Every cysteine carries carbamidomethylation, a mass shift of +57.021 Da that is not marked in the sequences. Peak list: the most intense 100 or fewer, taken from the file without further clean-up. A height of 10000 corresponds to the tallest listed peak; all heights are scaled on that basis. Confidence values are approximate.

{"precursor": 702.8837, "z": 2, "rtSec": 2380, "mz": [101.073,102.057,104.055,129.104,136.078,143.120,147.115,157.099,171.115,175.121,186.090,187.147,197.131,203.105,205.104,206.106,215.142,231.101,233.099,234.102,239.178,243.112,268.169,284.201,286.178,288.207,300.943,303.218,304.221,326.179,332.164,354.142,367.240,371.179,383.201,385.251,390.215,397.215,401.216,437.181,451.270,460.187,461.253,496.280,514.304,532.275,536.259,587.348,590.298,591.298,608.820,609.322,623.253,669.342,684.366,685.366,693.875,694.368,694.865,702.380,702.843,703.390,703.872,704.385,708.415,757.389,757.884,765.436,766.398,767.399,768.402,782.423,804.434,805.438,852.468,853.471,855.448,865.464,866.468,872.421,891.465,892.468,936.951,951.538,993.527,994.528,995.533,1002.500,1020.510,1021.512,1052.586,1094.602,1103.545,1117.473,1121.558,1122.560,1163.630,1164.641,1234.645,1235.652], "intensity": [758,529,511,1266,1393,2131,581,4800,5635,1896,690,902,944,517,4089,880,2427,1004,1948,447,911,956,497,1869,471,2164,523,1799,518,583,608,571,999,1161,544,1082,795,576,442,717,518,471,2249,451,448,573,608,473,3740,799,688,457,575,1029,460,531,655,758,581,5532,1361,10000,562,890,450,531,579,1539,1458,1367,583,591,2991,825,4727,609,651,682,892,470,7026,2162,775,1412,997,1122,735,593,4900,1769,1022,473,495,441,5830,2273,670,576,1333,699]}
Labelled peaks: 175.12: y1; 390.22: y3; 461.25: y4; 590.30: y5; 804.43: y7; 891.47: y8; 1020.51: y9; 1121.56: y10; 1234.65: y11; 171.12: b2; 284.20: b3; 385.25: b4; 685.37: y6-H2O; 1002.50: y9-H2O; 1103.55: y10-H2O; 608.82: y11-H2O²⁺; 367.24: b4-H2O; 496.28: b5-H2O; 684.37: b7-H2O; 143.12: a2; 693.88: precursor-H2O²⁺; 694.37: precursor-NH3²⁺; 186.09: int AN; 187.15: int LT-CO; 197.13: int LT-H2O; 203.11: int TE-CO; 215.14: int LT; 231.10: int TE; 268.17: int ALT-H2O; 286.18: int ALT; 102.06: immonium E; 591.30: y5 isotope; 609.32: y11-H2O²⁺ isotope; 694.87: precursor-NH3²⁺ isotope; 805.44: y7 isotope; 892.47: y8 isotope; 1021.51: y9 isotope; 1122.56: y10 isotope; 1235.65: y11 isotope
Shortlist: {"VALTESTIEANTR": "99%"}
Monoisotopic mass: 1403.7256 Da
Mass error: +19.4 ppm
Explained intensity: 46%
Backbone bonds with an ion: 9 of 12
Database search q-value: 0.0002
Source protein: Glucosamine-6-phosphate deaminase (nagB, A0A2R7ZXV2)
Location: 146-158
Protein's organism: Carnobacterium divergens
Probably mixed in: TMENDGYEAVQVGYQDKR, charge 3, m/z 701.66; its peaks: 233.10: b2; 303.22: y2; 766.40: y6; 865.46: y7; 993.53: y8; 1163.63: y10

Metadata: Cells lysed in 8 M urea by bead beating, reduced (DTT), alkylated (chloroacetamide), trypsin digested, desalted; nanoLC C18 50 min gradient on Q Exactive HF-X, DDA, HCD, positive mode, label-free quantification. Protease used: trypsin. MS instrument: Q Exactive HF-X | fragmentation: HCD.